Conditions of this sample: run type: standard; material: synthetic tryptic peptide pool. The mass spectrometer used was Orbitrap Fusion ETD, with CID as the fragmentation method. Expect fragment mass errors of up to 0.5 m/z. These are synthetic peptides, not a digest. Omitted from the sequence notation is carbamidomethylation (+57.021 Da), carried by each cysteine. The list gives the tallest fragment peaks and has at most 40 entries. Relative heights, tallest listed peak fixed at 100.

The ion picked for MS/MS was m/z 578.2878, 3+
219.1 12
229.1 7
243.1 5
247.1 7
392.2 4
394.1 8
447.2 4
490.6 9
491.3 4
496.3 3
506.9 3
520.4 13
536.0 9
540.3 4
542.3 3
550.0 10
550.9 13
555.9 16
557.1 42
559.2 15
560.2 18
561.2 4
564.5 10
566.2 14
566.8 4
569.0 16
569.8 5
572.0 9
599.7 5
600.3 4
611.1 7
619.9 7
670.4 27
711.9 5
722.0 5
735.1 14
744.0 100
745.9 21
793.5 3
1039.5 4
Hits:
- M(ox)VFTQAPAEIM(ox)GHLR (0.90)
Modifications: oxidation on M1 and oxidation on M11
Formula: C75H121N21O22S2
Calculated mass: 1731.8436 Da
Precursor mass error: -1.2 ppm
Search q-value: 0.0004
Measured neutral mass: 1731.842 Da
Order taken from the database: P7-R15
Peak identities:
- y_9, 1039.5
- y_9++, 520.4
- y_10++, 555.9
- y_11++, 619.9
- y_12++, 670.4
- y_13++, 744.0
- y_14++, 793.5
- b_2, 247.1
- b_3, 394.1
- y_13-H2O++, 735.1
- b_2-H2O, 229.1
- a_2, 219.1